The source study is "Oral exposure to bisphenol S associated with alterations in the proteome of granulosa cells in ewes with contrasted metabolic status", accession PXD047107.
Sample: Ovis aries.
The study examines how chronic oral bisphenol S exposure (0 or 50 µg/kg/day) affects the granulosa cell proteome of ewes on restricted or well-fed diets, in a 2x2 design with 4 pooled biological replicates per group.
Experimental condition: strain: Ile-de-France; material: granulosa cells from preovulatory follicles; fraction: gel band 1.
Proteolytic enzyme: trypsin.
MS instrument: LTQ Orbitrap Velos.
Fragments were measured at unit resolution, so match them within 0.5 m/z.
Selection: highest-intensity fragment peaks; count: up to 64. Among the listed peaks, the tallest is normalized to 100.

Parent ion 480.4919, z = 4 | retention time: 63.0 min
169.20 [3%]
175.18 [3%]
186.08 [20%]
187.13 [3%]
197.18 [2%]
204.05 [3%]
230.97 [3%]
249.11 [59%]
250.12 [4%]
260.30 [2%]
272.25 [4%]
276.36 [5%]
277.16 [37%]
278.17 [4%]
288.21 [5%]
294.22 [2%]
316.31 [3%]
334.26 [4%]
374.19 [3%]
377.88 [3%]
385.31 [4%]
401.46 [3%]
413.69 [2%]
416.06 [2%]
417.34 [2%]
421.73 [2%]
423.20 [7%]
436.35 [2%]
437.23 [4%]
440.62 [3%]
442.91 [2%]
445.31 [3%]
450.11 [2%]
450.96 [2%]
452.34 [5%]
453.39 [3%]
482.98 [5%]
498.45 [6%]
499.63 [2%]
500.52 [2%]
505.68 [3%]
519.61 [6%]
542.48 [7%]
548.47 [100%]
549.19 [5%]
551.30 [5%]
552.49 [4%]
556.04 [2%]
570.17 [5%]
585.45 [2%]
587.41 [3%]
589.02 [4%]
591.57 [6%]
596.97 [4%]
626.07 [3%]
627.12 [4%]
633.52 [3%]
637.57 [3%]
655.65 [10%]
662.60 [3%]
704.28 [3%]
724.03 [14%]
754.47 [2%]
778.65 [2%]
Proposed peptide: FEPVHGLEAIC[+57.0215]DKFTR [99%]
Precursor mass error: -1.2 ppm; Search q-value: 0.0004; Observed mass: 1917.938 Da; Stretches of unproven order: F1-E2, G6-D12, F14-T15
Labelled peaks: [(175.18, "y1+"), (249.11, "a2+"), (277.16, "b2+"), (374.19, "b3+"), (423.20, "y3+"), (548.47, "y14+++"), (551.30, "y4+"), (655.65, "y11++"), (724.03, "y12++")]